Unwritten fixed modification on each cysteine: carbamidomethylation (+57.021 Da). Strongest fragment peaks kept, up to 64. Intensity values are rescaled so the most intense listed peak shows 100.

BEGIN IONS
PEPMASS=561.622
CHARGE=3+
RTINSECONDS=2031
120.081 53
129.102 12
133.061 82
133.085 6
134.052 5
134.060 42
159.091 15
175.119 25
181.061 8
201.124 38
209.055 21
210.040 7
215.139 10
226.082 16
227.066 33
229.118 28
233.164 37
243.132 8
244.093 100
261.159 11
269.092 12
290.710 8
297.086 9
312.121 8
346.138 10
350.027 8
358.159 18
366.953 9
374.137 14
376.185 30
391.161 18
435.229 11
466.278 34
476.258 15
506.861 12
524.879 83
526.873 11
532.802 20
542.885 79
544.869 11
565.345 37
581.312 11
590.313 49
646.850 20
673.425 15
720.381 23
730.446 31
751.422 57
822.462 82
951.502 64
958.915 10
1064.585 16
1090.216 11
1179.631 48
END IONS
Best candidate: DQFLDIEAWVYKR - 99%
Modifications: none
Calculated monoisotopic mass: 1681.8464 Da
Intensity explained: 64%
Bonds covered: 10 of 12
Observed mass: 1681.844 Da
Order not fixed by the main ion series: D1-Q2, Y11-K12
Peak assignments: 175.119 = y1, 466.278 = y3, 565.345 = y4, 751.422 = y5, 822.462 = y6, 951.502 = y7, 476.258 = y7²⁺, 1064.585 = y8, 532.802 = y8²⁺, 1179.631 = y9, 590.313 = y9²⁺, 646.850 = y10²⁺, 720.381 = y11²⁺, 244.093 = b2, 391.161 = b3, 581.312 = y9-H2O²⁺, 226.082 = b2-H2O, 227.066 = b2-NH3, 374.137 = b3-NH3, 201.124 = internal LD-CO, 215.139 = internal IE-CO, 229.118 = internal LD, 233.164 = internal FL-CO, 243.132 = internal IE, 261.159 = internal FL, 358.159 = internal DIE, 376.185 = internal FLD, 120.081 = F immonium, 159.091 = W immonium

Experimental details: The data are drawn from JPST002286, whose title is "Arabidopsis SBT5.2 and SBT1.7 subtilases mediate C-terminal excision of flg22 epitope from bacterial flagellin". The sample: organism: Arabidopsis thaliana; strain: Columbia; material: native 2D gel piece of submerged culture medium; genotype: wild type; medium: B5 liquid medium with 1% sucrose; extract: in-gel Lys-C/trypsin digest. The protein sample was treated with trypsin for digestion. Mass spectrometer: Q Exactive. Fragmentation method: HCD.